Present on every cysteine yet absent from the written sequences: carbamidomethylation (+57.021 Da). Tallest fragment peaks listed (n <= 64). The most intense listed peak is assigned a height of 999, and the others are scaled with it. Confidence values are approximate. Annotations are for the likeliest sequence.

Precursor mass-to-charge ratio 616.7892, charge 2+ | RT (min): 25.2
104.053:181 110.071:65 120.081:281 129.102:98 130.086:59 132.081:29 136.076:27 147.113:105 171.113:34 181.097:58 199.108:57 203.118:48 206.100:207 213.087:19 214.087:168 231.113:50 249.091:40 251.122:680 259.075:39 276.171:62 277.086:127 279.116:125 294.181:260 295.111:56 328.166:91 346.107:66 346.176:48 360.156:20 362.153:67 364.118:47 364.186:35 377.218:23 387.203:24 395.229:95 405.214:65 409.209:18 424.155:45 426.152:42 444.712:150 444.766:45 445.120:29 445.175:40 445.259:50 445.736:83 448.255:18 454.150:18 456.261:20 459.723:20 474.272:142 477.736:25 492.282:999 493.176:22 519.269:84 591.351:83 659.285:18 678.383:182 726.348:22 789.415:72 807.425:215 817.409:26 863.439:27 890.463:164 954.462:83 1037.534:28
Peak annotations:
147.113 → y1 +K
294.181 → y2 +F
395.229 → y3 +T
492.282 → y4 +P
591.351 → y5 +V
678.383 → y6 +S
807.425 → y7 +E
954.462 → y8 +M(+15.99)
477.736 → y8^2+
279.116 → b2 +MF
426.152 → b3 +M(+15.99)
129.102 → y1-H2O
130.086 → y1-NH3
276.171 → y2-H2O
377.218 → y3-H2O
474.272 → y4-H2O
789.415 → y7-H2O
890.463 → y8-CH4SO
445.736 → y8-CH4SO^2+
1037.534 → y9-CH4SO
362.153 → b3-CH4SO
251.122 → a2
171.113 → int. PT-CO
181.097 → int. PT-H2O
199.108 → int. PT
249.091 → int. M(+15.99)E-CO
259.075 → int. M(+15.99)E-H2O
277.086 → int. M(+15.99)E
295.111 → int. FM(+15.99)
328.166 → int. PTF-H2O
346.107 → int. M(+15.99)ES-H2O
346.176 → int. PTF
364.118 → int. M(+15.99)ES
424.155 → int. FM(+15.99)E
104.053 → immonium M
120.081 → immonium F
Top hit: MFM(+15.99)ESVPTFK
Estimated probability: 0.99
Modifications: oxidation on M3
Share of listed intensity explained: 78%
Measured neutral mass: 1231.564 Da

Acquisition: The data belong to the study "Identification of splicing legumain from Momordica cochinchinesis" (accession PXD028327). Species sampled: Momordica cochinchinensis. The sample: material: seed; extract: purified legumain fraction, SDS-PAGE gel band. Proteolysis: trypsin. Fragmentation was carried out by HCD, with LTQ Orbitrap Elite as the instrument.